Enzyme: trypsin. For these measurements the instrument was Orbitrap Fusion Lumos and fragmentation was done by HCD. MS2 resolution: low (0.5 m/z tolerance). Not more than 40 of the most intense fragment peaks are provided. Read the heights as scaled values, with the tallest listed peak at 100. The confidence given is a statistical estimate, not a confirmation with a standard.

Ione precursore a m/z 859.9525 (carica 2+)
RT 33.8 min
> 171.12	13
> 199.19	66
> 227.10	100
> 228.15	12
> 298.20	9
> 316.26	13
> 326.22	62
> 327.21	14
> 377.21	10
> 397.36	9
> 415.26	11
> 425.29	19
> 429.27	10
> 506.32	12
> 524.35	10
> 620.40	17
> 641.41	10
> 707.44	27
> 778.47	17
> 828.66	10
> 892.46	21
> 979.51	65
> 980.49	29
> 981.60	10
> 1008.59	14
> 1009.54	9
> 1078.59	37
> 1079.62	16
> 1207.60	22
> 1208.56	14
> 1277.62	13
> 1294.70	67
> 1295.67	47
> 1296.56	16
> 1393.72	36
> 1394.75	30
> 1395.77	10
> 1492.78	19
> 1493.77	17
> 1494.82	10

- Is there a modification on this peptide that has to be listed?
  No, there is none to report.

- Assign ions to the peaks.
  199.19: a2, 227.10: b2, 298.20: a3, 326.22: b3, 377.21: y3, 397.36: a4, 425.29: b4, 506.32: y4, 620.40: y5, 641.41: b6, 707.44: y6, 778.47: y7, 892.46: y8, 979.51: y9, 980.49: y9 iso1, 1078.59: y10, 1079.62: y10 iso1, 1207.60: y11, 1208.56: y11 iso1, 1277.62: y12-NH3, 1294.70: y12, 1295.67: y12 iso1, 1393.72: y13, 1394.75: y13 iso1, 1492.78: y14, 1493.77: y14 iso1

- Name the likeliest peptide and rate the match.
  {"IIVVSEVSNASNEMVK": 0.99}

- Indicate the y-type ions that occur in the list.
  y3, y4, y5, y6, y7, y8, y9, y10, y11, y12, y13 and y14.

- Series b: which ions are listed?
  b2, b3, b4 and b6.

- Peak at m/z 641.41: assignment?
  Ion b6 is the peak at m/z 641.41: the first 6 residues (IIVVSE), charge 1+.